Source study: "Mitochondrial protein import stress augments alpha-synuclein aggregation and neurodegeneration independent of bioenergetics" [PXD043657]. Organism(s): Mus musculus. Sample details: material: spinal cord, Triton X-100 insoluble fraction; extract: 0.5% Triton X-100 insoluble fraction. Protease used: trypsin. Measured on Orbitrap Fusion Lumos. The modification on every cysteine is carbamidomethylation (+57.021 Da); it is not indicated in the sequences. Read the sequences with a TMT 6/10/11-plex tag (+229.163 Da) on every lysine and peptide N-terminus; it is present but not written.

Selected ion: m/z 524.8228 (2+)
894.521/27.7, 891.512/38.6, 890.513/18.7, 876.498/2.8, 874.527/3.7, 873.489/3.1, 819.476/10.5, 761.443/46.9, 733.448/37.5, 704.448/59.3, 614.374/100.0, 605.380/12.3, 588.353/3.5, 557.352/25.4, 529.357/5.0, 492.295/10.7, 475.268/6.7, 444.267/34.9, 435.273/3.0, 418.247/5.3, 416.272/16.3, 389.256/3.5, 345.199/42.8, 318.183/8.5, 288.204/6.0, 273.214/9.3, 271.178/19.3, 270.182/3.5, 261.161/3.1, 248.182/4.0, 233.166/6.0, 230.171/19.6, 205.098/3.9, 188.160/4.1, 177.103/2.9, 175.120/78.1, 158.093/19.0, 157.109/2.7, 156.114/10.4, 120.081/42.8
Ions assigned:
175.120 → y1
288.204 → y2
435.273 → y3
492.295 → y4
605.380 → y5
704.448 → y6
345.199 → b1
444.267 → b2
557.352 → b3
614.374 → b4
761.443 → b5
874.527 → b6
157.109 → y1-H2O
158.093 → y1-NH3
271.178 → y2-NH3
418.247 → y3-NH3
475.268 → y4-NH3
588.353 → y5-NH3
416.272 → a2
529.357 → a3
733.448 → a5
177.103 → int(GF-CO)
205.098 → int(GF)
233.166 → int(FL-CO)
261.161 → int(FL)
270.182 → int(VLG)
318.183 → int(LGF)
120.081 → imm. F
230.171 → whole tag
Candidate peptides:
1. DVLGFLR, 99%
Modifications: only the fixed ones
Elemental formula: C46[13C]4H82N11[15N]O12
Precursor error: +2.9 ppm
Backbone bonds with an ion: 6 of 6
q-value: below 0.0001
Residues whose order the peaks leave open: none